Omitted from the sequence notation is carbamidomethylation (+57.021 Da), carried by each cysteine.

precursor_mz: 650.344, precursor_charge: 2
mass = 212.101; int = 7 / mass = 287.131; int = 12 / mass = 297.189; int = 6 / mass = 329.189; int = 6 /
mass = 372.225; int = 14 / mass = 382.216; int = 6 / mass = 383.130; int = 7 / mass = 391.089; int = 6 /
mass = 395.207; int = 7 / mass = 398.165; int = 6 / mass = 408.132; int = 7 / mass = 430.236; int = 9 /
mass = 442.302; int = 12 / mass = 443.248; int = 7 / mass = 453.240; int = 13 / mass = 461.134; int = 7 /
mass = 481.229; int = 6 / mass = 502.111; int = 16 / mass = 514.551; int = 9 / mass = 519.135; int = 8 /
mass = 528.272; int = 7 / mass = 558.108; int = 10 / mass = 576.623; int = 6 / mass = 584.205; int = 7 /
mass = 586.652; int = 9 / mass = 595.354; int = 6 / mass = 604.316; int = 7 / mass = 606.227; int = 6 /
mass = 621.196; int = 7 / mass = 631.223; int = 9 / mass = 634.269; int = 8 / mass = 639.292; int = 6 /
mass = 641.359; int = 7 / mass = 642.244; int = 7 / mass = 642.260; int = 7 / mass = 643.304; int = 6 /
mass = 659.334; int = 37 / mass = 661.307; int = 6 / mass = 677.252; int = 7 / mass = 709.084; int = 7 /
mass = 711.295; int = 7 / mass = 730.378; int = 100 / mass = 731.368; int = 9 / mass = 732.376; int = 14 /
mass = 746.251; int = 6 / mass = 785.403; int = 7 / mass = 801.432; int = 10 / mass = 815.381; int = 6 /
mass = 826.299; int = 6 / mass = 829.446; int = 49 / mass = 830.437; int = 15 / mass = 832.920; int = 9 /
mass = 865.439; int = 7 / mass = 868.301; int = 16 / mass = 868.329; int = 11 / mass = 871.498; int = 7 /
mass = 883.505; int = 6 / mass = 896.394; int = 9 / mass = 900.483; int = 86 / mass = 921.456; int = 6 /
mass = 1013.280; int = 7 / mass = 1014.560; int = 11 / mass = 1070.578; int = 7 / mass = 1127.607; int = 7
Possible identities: {"TAGGIAVAGTATGPR": "firm, 99%"}
Modifications: none | Chemical formula: C54H94N18O19 | Theoretical neutral mass: 1298.6943 Da | Cleavages seen: 9 of 14 | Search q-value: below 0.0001 | Precursor neutral mass: 1298.673 Da
Identified fragments: [(730.378, "y8"), (900.483, "y10"), (829.446, "y9"), (659.334, "y7"), (453.240, "b6-H2O"), (287.131, "b4"), (430.236, "y4"), (1070.578, "y12"), (212.101, "b3-H2O"), (1127.607, "y13"), (641.359, "b8"), (329.189, "y3")]

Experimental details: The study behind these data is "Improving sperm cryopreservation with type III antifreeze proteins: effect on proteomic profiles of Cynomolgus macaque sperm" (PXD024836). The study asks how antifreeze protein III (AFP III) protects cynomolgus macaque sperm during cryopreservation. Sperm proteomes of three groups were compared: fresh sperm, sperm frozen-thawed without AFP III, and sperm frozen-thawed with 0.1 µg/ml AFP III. Experimental condition: organism: Macaca fascicularis; material: sperm. Protein digestion was performed with trypsin. Instrument used: timsTOF Pro.